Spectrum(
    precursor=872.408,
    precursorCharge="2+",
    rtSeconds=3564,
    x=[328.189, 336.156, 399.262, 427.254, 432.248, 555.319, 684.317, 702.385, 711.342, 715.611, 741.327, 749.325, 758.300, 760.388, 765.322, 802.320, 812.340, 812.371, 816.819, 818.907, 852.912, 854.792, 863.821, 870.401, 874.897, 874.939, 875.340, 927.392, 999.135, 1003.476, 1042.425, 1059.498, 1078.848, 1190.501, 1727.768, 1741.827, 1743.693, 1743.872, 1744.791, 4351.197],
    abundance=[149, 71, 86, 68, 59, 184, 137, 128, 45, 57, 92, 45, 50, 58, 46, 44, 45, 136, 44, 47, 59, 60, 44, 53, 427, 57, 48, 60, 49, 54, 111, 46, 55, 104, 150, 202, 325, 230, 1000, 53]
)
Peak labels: 555.32: b5 | 328.19: b3 | 684.32: y5 | 812.37: y7 | 702.39: b6 | 1042.43: y9 | 741.33: y6 | 399.26: a4 | 427.25: b4 | 927.39: y8 | 1003.48: b9
Best match: IVDVQFDDAGSYVC[+57.0215]R, probability 99%
Mods: carbamidomethylation on C14; Formula: C75H114N20O26S; Monoisotopic mass: 1742.7934 Da; Share of listed intensity explained: 25%; Bonds covered: 8 of 14; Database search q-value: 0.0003; Measured neutral mass: 1742.801 Da

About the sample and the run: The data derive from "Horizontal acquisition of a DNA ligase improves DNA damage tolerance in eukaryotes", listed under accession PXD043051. The biological material was derived from Adineta vaga. Experimental condition: material: whole animal soluble protein extract. The protease used was trypsin. MS instrument: timsTOF Pro.